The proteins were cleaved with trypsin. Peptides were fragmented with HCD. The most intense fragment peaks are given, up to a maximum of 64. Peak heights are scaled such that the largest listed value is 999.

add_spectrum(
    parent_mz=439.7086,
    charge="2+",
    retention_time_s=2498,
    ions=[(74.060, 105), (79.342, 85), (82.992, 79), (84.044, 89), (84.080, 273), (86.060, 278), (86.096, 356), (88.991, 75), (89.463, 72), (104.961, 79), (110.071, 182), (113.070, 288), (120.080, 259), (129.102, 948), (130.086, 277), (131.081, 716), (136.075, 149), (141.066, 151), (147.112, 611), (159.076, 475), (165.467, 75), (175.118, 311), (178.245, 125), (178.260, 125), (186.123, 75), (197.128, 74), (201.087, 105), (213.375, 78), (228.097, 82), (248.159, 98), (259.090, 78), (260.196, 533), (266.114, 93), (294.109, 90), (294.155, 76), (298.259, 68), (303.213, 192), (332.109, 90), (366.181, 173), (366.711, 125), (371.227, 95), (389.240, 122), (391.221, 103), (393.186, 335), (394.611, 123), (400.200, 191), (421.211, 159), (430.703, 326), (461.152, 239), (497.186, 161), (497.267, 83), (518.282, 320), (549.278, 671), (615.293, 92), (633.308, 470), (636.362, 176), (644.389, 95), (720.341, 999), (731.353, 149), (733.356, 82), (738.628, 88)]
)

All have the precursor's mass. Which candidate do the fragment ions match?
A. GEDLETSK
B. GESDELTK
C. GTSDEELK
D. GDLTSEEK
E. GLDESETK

Chosen: C (GTSDEELK).

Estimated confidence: 99%
Assignments: 147.112 (y1) | 260.196 (y2) | 389.240 (y3) | 518.282 (y4) | 633.308 (y5) | 720.341 (y6) | 159.076 (b2) | 129.102 (y1-H2O) | 130.086 (y1-NH3) | 371.227 (y3-H2O) | 615.293 (y5-H2O) | 141.066 (b2-H2O) | 228.097 (b3-H2O) | 131.081 (a2) | 430.703 (p-H2O(2+)) | 259.090 (int. EE) | 332.109 (int. SDE) | 461.152 (int. SDEE) | 74.060 (immonium T) | 84.044 (immonium E-H2O) | 84.080 (immonium K-NH3) | 86.096 (immonium L/I)